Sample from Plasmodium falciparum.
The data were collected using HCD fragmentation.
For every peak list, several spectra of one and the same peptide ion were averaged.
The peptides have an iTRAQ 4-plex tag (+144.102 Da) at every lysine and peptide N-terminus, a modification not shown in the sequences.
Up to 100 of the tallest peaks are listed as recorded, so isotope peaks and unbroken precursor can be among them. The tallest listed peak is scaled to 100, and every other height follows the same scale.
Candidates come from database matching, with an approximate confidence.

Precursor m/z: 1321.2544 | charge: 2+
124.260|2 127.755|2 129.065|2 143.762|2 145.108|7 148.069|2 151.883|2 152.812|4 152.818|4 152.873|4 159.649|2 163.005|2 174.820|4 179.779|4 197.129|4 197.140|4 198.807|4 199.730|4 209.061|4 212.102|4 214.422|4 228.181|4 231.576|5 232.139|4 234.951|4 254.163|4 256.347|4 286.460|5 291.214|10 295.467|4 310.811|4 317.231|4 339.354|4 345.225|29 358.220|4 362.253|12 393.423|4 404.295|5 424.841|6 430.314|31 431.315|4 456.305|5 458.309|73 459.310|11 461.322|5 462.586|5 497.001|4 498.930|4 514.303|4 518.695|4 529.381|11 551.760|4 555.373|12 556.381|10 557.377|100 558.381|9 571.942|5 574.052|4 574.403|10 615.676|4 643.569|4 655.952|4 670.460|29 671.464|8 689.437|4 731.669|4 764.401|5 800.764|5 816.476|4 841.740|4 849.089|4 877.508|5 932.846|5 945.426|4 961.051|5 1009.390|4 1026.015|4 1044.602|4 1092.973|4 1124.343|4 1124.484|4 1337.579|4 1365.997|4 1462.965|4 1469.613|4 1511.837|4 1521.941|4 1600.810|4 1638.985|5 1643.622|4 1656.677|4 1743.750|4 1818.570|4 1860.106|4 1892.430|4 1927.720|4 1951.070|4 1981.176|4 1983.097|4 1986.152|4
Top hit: SLLVIPNTLAVNAAQDSTDLVAK 0.99
Mods: only the fixed ones
Elemental formula: C111[13C]6H201N29[15N]2O37
Calculated mass: 2640.4942 Da
Bonds covered: 11 of 22
Residues whose order the peaks leave open: P6-D16, S17-T18
Annotated peaks:
ion	m/z
b4+	557.377
b3+	458.309
a3+	430.314
b5+	670.460
b2+	345.225
y2+	362.253
a4+	529.381
b3+ isotope	459.310
y1+	291.214
y4+	574.403
b4+ isotope	558.381
b5+ isotope	671.464
cleaved tag	145.108
y3+	461.322
y7+	877.508
a2+	317.231
y5+	689.437
b1+	232.139
internal PN	212.102
a3+ isotope	431.315